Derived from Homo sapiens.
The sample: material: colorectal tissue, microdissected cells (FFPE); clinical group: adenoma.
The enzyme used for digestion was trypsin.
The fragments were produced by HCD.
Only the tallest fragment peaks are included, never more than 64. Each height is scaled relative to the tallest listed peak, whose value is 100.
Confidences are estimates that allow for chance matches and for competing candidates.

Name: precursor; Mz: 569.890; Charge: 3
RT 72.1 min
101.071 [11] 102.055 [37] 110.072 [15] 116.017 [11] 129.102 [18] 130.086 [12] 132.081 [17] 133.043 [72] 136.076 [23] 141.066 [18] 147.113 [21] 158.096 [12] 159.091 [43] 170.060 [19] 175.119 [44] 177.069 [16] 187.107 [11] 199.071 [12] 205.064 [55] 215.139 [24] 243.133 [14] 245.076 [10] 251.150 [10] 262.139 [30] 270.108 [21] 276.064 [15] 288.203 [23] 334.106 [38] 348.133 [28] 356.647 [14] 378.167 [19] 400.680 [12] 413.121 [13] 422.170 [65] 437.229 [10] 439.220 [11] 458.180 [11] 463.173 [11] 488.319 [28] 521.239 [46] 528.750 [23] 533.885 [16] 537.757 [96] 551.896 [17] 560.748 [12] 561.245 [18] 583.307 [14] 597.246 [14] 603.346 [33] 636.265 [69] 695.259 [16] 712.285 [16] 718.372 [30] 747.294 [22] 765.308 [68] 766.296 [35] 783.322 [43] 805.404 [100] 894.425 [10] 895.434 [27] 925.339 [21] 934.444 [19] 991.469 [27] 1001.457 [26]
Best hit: WLHC(cam)DAC(cam)EDVC(cam)DK
Match probability: 0.99
Other candidates: none
Modified residues: carbamidomethylation on C4, carbamidomethylation on C7 and carbamidomethylation on C11 | Chemical formula: C69H102N20O25S3 | Theoretical neutral mass: 1706.6487 Da | Matched intensity: 38% | Protein: Peptide-N(4)-(N-acetyl-beta-glucosaminyl)asparagine amidase (NGLY1, Q96IV0) | Protein positions: 349-361 | Taxon: Homo sapiens
Fragment ions:
immonium E	102.055
immonium H	110.072
y1-18	129.102
y1-17	130.086
immonium C(cam)	133.043
y1	147.113
immonium W	159.091
y2	262.139
b5(2+)	356.647
int(HC(cam)D)	413.121
y3	422.170
b3	437.229
y7(2+)	463.173
y4	521.239
y5	636.265
b5	712.285
y6-18	747.294
y6	765.308
b6	783.322
y7	925.339